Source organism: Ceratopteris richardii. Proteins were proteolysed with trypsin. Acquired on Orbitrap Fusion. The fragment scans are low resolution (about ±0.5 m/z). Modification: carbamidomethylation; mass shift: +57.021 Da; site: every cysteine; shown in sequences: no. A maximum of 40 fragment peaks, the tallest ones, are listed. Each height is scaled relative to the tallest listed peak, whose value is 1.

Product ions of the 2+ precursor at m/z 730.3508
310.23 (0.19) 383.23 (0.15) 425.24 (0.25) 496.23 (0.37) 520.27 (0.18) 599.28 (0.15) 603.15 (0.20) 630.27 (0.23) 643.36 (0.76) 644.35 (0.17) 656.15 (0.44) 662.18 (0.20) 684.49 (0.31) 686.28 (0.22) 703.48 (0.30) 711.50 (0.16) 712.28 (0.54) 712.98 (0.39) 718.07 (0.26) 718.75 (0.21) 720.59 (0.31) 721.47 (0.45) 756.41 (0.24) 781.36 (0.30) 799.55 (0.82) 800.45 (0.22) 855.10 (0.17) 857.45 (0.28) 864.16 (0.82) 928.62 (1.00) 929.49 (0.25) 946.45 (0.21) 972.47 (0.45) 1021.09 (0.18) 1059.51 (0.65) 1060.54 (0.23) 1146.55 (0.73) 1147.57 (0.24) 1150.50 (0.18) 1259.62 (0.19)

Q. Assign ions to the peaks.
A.
y2 310.23
y3 425.24
y4 496.23
y5 643.36
y6 756.41
y7 857.45
y8 972.47
y9 1059.51
y10 1146.55
y11 1259.62
y11^2+ 630.27
b6 603.15
b11 1150.50
b4-18 383.23
b7-18 686.28
b9-18 946.45
p-18^2+ 721.47
y5 isotope 644.35
y9 isotope 1060.54
y10 isotope 1147.57

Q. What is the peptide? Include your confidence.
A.
1) EALSSDTLFADYK - 99%

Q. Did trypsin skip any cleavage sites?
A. No missed cleavages.